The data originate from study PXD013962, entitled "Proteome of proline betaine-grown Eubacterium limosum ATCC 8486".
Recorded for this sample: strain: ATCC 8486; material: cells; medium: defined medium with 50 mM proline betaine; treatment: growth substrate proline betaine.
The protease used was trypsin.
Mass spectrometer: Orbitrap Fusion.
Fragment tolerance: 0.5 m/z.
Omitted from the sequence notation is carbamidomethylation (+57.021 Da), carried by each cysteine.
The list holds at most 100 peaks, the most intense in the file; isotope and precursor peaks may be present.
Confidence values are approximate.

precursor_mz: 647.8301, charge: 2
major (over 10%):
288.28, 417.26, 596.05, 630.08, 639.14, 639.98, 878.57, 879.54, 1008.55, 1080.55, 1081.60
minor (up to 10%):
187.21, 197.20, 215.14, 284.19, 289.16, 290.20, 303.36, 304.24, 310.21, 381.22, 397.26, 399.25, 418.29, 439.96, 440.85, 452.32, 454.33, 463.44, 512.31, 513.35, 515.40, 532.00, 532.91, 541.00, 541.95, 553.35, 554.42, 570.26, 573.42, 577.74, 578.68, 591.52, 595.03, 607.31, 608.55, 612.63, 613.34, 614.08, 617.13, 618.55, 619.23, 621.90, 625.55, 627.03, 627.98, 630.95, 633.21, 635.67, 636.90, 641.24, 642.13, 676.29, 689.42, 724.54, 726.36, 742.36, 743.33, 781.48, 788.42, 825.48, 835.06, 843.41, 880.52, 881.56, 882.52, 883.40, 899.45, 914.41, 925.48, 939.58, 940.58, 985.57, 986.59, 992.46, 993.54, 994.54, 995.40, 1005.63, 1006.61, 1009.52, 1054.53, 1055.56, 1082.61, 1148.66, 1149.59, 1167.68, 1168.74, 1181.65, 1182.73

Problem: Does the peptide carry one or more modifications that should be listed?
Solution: None.

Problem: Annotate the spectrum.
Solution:
- 381.22: y3
- 553.35: y5
- 878.57: y8
- 439.96: y8^2+
- 993.54: y9
- 1080.55: y10
- 541.00: y10^2+
- 591.52: y11^2+
- 215.14: b2
- 417.26: b4
- 742.36: b7
- 532.00: y10-H2O^2+
- 399.25: b4-H2O
- 639.14: precursor-H2O^2+
- 418.29: b4 isotope
- 554.42: y5 isotope
- 743.33: b7 isotope
- 879.54: y8 isotope
- 994.54: y9 isotope
- 1081.60: y10 isotope

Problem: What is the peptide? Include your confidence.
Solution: LTSDPEVTAAYK
Estimated confidence: near certain, 99%

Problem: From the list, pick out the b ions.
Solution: b2, b4 and b7.

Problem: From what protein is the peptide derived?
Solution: Lysophospholipase (PTZ04_13230, A0ABT5UQI2), residues 164 to 175 (shared; other genes: 2).

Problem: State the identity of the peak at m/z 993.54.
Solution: Assignment for m/z 993.54: y9, i.e. the last 9 residues (DPEVTAAYK), charge 1+.